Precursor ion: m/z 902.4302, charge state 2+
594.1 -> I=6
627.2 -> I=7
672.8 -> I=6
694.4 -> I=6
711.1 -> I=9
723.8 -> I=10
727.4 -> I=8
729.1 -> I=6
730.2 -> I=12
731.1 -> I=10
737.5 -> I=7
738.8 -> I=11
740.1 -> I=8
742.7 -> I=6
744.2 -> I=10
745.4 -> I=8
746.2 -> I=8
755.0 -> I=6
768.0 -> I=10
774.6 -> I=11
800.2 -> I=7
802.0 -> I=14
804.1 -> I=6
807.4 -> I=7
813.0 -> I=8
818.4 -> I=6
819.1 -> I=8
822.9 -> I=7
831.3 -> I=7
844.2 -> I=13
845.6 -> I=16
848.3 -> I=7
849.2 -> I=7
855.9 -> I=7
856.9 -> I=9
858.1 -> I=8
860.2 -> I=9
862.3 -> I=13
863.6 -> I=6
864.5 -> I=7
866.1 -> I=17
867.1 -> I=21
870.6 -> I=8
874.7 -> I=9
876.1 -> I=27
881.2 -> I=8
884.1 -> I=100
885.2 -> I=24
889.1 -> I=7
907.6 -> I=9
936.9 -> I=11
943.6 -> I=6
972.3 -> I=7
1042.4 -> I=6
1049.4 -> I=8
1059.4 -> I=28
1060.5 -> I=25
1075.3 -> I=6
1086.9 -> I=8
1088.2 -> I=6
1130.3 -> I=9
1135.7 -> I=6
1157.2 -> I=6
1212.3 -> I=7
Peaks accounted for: 727.4 = b7-H2O; 844.2 = y8; 1059.4 = y10
Match: EQMDAAVSQGADIAELR (90%)
Modified residues: none
Intensity explained: 7%
Backbone bonds with an ion: 2 of 16
Species: Ceratopteris richardii
Observed mass: 1802.846 Da
Order not shown by the fragments: E1-V7, S8-Q9, G10-R17

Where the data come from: Source species: Ceratopteris richardii. The sample: run type: fraction series; material: frond extract; extract: native extract, size exclusion chromatography. Protein digestion was performed with trypsin. Note that the instrument was Orbitrap Fusion. Low-resolution MS/MS; allow 0.5 m/z on fragment masses.